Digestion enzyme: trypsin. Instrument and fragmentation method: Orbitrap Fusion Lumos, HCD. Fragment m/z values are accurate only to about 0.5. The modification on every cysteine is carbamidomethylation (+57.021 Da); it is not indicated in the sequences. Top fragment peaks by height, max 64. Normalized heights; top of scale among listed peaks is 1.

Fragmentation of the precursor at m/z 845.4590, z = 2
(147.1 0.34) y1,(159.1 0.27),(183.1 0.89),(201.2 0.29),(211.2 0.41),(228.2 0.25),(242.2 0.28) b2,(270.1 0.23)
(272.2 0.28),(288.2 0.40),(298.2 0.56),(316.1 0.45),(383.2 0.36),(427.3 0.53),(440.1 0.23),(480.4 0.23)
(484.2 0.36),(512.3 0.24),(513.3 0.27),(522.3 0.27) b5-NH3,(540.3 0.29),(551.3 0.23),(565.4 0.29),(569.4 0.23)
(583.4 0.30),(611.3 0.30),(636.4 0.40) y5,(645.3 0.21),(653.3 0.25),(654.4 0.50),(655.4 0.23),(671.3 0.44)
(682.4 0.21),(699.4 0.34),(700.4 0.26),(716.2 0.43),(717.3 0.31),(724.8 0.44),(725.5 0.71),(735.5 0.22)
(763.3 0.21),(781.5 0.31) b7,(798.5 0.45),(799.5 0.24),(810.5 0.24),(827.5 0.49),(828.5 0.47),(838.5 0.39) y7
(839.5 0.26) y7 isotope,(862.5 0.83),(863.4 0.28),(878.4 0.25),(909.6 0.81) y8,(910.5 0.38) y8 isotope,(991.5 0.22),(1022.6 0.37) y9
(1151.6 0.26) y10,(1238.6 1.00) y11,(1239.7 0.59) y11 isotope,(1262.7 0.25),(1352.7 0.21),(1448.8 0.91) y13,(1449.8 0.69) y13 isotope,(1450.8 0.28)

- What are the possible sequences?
  KIPLSEIASDDNFLK
ID confidence: 0.99

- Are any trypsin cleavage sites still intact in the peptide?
  1, namely after K1.

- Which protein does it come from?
  Manganese/iron superoxide dismutase C-terminal domain-containing protein (Tb04.26G5.610, Q585I1), residues 65 to 79.